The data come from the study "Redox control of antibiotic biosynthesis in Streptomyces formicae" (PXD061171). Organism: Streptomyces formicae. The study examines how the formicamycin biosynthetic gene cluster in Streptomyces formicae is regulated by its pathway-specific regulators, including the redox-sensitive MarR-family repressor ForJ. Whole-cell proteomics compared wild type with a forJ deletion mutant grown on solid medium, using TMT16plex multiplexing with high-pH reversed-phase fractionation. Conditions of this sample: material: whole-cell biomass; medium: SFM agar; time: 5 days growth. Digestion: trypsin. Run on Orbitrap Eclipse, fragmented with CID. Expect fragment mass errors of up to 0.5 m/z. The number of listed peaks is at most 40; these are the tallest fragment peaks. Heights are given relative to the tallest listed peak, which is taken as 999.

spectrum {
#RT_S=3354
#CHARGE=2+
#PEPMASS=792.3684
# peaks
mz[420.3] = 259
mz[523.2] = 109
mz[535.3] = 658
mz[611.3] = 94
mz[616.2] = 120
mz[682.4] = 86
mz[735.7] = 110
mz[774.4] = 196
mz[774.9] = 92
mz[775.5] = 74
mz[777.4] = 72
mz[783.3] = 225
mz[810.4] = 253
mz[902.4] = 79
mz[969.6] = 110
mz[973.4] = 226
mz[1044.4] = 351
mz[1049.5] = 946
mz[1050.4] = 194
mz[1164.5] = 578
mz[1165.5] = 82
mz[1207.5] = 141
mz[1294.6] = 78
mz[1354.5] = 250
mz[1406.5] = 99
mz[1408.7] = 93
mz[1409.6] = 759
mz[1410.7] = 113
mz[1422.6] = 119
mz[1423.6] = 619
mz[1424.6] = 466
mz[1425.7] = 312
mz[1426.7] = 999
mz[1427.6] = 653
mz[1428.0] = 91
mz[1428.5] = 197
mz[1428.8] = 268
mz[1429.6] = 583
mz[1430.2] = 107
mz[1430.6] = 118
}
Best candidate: [TMTpro]-DDFQYAYSDR (confident)
Molecular formula: C64[13C]7H99N15[15N]2O24
Mass error: -0.1 ppm
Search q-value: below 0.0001
Protein match: DNA gyrase subunit B (gyrB, A0A291QCA5)
Residues: 590-599
Species: Streptomyces formicae
Observed mass: 1582.722 Da
Assignments:
y8	1049.5
b9	1409.6
b2	535.3
y9	1164.5
b6	1044.4
b1	420.3
b4	810.4
b5	973.4
parent-H2O++	783.3
y6	774.4
y8 13C	1050.4
b7	1207.5
b9 13C	1410.7
y4-NH3	523.2
y5	611.3
b3	682.4
y9 13C	1165.5
y7	902.4
b8	1294.6